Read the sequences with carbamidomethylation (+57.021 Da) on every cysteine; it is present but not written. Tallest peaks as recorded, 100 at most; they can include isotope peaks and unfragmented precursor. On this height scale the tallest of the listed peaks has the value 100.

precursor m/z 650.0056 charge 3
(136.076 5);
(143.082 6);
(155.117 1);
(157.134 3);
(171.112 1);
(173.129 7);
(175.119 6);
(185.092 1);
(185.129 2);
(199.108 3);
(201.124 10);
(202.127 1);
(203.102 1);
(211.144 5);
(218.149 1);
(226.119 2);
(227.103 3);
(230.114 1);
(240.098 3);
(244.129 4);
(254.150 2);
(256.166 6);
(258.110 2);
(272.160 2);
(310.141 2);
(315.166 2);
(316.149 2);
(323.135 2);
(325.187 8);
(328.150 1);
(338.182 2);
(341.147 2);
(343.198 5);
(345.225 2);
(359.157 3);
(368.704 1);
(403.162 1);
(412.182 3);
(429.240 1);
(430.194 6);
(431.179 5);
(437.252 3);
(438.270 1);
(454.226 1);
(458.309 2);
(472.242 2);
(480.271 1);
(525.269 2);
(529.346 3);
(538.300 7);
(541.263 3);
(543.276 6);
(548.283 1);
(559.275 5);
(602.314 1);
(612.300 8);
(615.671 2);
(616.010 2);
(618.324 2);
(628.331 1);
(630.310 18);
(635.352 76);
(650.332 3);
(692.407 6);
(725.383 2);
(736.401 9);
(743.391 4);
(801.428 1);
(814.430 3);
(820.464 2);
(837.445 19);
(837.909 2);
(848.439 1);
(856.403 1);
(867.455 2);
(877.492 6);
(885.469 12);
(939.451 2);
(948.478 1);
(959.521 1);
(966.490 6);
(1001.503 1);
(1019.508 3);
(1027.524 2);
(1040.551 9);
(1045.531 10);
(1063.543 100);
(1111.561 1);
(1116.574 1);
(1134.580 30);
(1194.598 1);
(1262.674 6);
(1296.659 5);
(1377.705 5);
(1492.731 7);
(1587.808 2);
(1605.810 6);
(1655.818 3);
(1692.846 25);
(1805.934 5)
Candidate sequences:
- AAISLDDKAPETTPTVYR (confident, 99%)
Modifications: none
Chemical formula: C85H138N22O30
Theoretical neutral mass: 1946.9949 Da
Explained intensity: 78%
Cleavages seen: 16 of 17
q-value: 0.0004
Source protein: Thymidine phosphorylase (deoA, A0A7H8UCJ4)
Protein positions: 419-436
Taxon: Enterobacter cloacae
Neutral mass: 1946.995 Da
Order not fixed by the main ion series: none
Peak assignments:
175.119 y1 +R
338.182 y2 +Y
437.252 y3 +V
538.300 y4 +T
635.352 y5 +P
736.401 y6 +T
368.704 y6++
837.445 y7 +T
966.490 y8 +E
1063.543 y9 +P
1134.580 y10 +A
1262.674 y11 +K
1377.705 y12 +D
1492.731 y13 +D
1605.810 y14 +L
1692.846 y15 +S
1805.934 y16 +I
143.082 b2 +AA
256.166 b3 +I
343.198 b4 +S
814.430 b8
885.469 b9 +A
1111.561 b11 +PE
618.324 y5-NH3
948.478 y8-H2O
1045.531 y9-H2O
1116.574 y10-H2O
559.275 y10-NH3++
1587.808 y14-H2O
325.187 b4-H2O
438.270 b5-H2O
867.455 b9-H2O
1194.598 b12-H2O
157.134 int AI-CO
171.112 int TP-CO
173.129 int IS-CO
185.092 int TT-H2O
185.129 int AI
199.108 int TP
201.124 int IS
203.102 int TT
227.103 int PE
244.129 int DK
254.150 int AIS-H2O
272.160 int AIS
310.141 int PET-H2O
315.166 int DKA
316.149 int SLD
328.150 int PET
359.157 int DDK
430.194 int DDKA
431.179 int SLDD
472.242 int LDDK
136.076 imm Y
202.127 int IS 13C

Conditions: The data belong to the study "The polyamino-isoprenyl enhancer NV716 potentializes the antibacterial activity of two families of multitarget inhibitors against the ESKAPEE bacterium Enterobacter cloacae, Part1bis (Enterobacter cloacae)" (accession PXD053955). The sample was obtained from Enterobacter cloacae. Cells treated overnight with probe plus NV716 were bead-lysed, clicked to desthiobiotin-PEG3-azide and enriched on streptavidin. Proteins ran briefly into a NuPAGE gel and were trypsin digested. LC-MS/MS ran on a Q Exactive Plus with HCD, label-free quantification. Sample details: strain: ATCC 23355; material: cell lysate; extract: streptavidin enrichment of click-labelled proteins. Protease for the digest: trypsin. Instrument used: Q Exactive Plus. Where isotope peaks gave a fragment's charge, it was converted to its singly charged m/z.